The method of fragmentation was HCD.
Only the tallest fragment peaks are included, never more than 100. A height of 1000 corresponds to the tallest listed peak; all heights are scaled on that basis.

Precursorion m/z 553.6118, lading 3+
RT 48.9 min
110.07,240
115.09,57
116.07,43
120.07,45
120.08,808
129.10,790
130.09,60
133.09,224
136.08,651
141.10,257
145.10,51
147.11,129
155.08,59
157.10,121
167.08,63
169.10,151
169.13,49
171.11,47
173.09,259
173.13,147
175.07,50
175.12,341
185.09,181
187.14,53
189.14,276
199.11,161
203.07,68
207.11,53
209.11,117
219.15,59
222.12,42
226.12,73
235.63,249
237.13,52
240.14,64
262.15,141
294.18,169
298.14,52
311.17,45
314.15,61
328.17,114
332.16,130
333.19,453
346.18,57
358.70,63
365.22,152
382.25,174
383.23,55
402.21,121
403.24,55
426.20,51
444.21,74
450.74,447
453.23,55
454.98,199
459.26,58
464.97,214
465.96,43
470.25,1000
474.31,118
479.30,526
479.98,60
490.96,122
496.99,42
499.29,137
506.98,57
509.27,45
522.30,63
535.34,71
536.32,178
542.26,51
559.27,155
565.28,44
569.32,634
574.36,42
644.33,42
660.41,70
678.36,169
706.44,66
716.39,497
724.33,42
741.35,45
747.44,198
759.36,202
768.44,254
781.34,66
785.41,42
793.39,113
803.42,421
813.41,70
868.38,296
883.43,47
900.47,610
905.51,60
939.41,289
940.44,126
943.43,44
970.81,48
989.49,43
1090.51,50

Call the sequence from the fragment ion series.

Precursor record: m/z 553.6118 | charge 3+ | neutral mass 1657.814 Da.

Take water plus a proton (19.018) as the start and read the y series from the C-terminus:
y1 175.12: +156.10 = R
y2 262.15: +87.03 = S
y3 333.19: +71.04 = A
y4 470.25: +137.06 = H
y5 569.32: +99.07 = V
y6 716.39: +147.07 = F
y7 803.42: +87.03 = S
y8 900.47: +97.05 = P
Subtract the last y ion from the whole peptide (MH+): 758.35 = a gap of unknown composition

Here is the b series, read from the N-terminus and starting from a proton (1.007):
b(n) 444.21: +443.20 = a gap of unknown composition
b(n) 644.33: +200.12 = possibly L/I + S, or T + V (order not shown)
b(n) 759.36: +115.03 = D
b(n) 1090.51: +331.15 = a gap of unknown composition

From these steps alone: <gap 443.20><gap 200.12>DPSFVHASR.

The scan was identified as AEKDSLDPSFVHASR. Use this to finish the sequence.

The gap of 443.20 is AEKD, calculated 443.202.
The gap of 200.12 is SL, calculated 200.116.
Total: 1657.806 Da calculated, 1657.814 Da from the precursor.

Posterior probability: 0.99
Matched peaks: 175.12 y1+ | 262.15 y2+ | 333.19 y3+ | 470.25 y4+ | 235.63 y4++ | 569.32 y5+ | 716.39 y6+ | 358.70 y6++ | 803.42 y7+ | 402.21 y7++ | 900.47 y8+ | 450.74 y8++ | 444.21 b4+ | 644.33 b6+ | 759.36 b7+ | 1090.51 b10+ | 453.23 y4-NH3+ | 785.41 y7-H2O+ | 311.17 b3-H2O+ | 426.20 b4-H2O+ | 314.15 b6-NH3++ | 741.35 b7-H2O+ | 173.09 a2+ | 157.10 internal PS-CO | 167.08 internal PS-H2O | 175.07 internal DS-CO | 185.09 internal PS | 203.07 internal DS | 209.11 internal HA | 237.13 internal VH | 332.16 internal PSF | 110.07 imm(H) | 120.08 imm(F)